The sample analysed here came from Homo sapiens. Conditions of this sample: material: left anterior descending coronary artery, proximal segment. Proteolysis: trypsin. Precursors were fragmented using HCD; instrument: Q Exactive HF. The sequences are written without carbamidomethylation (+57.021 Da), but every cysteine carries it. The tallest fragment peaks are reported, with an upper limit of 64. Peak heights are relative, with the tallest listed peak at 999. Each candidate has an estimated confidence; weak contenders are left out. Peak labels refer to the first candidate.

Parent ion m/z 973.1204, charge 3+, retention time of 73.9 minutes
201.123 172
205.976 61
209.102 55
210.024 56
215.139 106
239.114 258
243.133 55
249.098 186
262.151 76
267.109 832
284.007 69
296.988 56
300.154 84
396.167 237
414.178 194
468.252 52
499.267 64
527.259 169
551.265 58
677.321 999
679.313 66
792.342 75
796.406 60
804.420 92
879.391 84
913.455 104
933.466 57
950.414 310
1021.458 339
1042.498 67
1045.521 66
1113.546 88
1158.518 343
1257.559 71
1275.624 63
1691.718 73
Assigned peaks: y7 = 677.321, b2 = 267.109, y12 = 1158.518, y11 = 1021.458, y10 = 950.414, a2 = 239.114, b3-H2O = 396.167, b3 = 414.178, b2-H2O = 249.098, int. LS = 201.123, b4 = 527.259, int. LT = 215.139, b10 = 1113.546, int. LDA = 300.154, y9 = 879.391, y8 = 792.342, y17 = 1691.718, y13 = 1257.559, a4 = 499.267, b7-H2O = 796.406, int. HA = 209.102
Call: HEFLTSVLDALSTDMVHAASDPSSSSGR
Confidence: strong, 90%
Mods: none
Formula: C122H193N35O46S
Mass error: -5.7 ppm
Intensity explained: 83%
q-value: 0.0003
Protein match: SPARC-related modular calcium-binding protein 2 (SMOC2, Q9H3U7)
Location: 310-337
Taxon: Homo sapiens
Measured neutral mass: 2916.339 Da